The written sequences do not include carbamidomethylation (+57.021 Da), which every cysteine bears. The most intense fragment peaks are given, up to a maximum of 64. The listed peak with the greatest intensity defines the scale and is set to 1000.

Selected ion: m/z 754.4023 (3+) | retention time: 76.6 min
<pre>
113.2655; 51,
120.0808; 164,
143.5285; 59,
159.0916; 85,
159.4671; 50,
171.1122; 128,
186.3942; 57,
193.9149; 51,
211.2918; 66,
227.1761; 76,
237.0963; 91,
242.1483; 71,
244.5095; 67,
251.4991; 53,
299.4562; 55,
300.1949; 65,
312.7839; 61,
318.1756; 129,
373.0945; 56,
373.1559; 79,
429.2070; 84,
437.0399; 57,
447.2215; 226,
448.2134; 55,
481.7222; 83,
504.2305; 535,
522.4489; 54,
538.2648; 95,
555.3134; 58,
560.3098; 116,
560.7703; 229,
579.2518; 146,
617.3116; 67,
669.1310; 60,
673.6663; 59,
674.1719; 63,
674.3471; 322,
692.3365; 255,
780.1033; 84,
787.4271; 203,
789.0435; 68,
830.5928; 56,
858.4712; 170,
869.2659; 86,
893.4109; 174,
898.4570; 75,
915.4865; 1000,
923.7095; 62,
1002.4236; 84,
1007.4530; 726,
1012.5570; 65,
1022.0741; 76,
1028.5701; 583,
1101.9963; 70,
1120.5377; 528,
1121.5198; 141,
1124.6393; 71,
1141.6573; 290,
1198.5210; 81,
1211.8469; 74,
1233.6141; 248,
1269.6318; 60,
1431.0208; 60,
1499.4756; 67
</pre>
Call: (ac)-GHLDNISNNLLIGAINIENGK
Estimated confidence: 99%
Modified residues: acetylation on the N-terminus | Chemical formula: C97H161N29O33 | Theoretical neutral mass: 2260.1812 Da | Explained intensity: 71% | Bond coverage: 14 of 20 | Protein: Aconitate hydratase, mitochondrial (ACO2, Q99798) | Taxon: Homo sapiens | Precursor neutral mass: 2260.185 Da | Order not shown by the fragments: G1-H2, L3-N5, S7-N8, N19-K21
Assignments: IG internal (171.1122), LL internal (227.1761), b2 (237.0963), IGA internal (242.1483), y3 (318.1756), y4-H2O (429.2070), y4 (447.2215), b9²⁺ (504.2305), y5 (560.3098), b10²⁺ (560.7703), b5 (579.2518), b11²⁺ (617.3116), y6 (674.3471), b6 (692.3365), y7 (787.4271), y8 (858.4712), b8 (893.4109), y9-NH3 (898.4570), y9 (915.4865), b9 (1007.4530), y10 (1028.5701), b10 (1120.5377), y11-NH3 (1124.6393), y11 (1141.6573), b11 (1233.6141)

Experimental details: The sample comes from Homo sapiens. Cleaved with trypsin. The fragmentation method was HCD.